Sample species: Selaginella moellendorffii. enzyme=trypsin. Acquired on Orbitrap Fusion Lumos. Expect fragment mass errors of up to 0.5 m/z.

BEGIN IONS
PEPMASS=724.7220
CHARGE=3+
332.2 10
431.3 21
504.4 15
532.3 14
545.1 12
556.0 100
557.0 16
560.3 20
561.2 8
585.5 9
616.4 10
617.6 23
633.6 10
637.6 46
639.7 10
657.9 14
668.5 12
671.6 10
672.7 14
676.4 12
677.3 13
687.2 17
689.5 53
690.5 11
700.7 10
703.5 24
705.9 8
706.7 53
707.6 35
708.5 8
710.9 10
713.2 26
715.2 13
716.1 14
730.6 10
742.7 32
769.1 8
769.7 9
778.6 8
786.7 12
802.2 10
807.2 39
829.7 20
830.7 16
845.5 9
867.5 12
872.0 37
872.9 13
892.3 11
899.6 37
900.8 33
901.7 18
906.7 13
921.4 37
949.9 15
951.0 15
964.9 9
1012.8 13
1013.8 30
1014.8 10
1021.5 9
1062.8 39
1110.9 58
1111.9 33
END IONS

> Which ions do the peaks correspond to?
504.4	y4
617.6	y5
730.6	y6
829.7	y7
900.8	y8
1110.9	y10
556.0	y10^2
637.6	y11^2
742.7	y13^2
807.2	y14^2
872.0	y15^2
921.4	y16^2
332.2	b3
689.5	b6
899.6	b8
1062.8	b9
672.7	b12^2
778.6	b14^2
713.2	b13-H2O^2
769.7	b14-H2O^2
1013.8	y9 or b18^2
690.5	b6 iso1
901.7	y8 iso1
1111.9	y10 iso1

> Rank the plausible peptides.
- (ac)-AAM(ox)VEEPLYPIAVLIDELK	firm, 99%

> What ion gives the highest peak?
The ion y10^2 accounts for m/z 556.0: the last 10 residues (PIAVLIDELK), charge 2+.

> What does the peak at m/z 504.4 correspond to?
The peak at m/z 504.4 belongs to y4, i.e. the last 4 residues (DELK), charge 1+.